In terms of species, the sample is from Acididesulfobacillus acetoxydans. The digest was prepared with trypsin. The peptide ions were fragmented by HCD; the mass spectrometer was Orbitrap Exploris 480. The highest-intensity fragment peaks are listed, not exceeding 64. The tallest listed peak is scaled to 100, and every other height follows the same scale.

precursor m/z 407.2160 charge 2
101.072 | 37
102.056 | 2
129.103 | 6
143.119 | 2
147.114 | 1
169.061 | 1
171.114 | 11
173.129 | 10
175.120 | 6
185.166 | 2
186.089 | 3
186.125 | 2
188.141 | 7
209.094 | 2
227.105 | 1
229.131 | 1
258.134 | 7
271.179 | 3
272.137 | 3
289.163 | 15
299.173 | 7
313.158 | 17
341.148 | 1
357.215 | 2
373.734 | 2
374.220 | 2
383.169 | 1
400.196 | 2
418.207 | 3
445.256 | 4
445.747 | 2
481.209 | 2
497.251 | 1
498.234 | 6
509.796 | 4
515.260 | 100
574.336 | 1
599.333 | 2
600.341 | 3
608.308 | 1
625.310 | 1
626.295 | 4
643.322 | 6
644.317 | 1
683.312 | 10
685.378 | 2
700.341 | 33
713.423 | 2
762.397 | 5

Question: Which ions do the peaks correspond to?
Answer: 175.12: y1, 289.16: y2, 418.21: y3, 515.26: y4, 258.13: y4^2+, 643.32: y5, 700.34: y6, 171.11: b2, 299.17: b3, 272.14: y2-NH3, 400.20: y3-H2O, 497.25: y4-H2O, 498.23: y4-NH3, 625.31: y5-H2O, 626.30: y5-NH3, 313.16: y5-H2O^2+, 683.31: y6-NH3, 143.12: a2, 271.18: a3, 186.09: internal GQ, 209.09: internal PE-H2O, 227.11: internal PE, 341.15: internal PEN, 101.07: imm(Q), 102.06: imm(E)

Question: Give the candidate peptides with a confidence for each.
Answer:
#1 LGQPENR - near certain

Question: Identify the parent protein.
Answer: CoB--CoM heterodisulfide reductase iron-sulfur subunit D (DEACI_0461, A0A8S0WE39), residues 40 to 46.

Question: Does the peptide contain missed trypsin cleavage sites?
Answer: Missed sites: 0.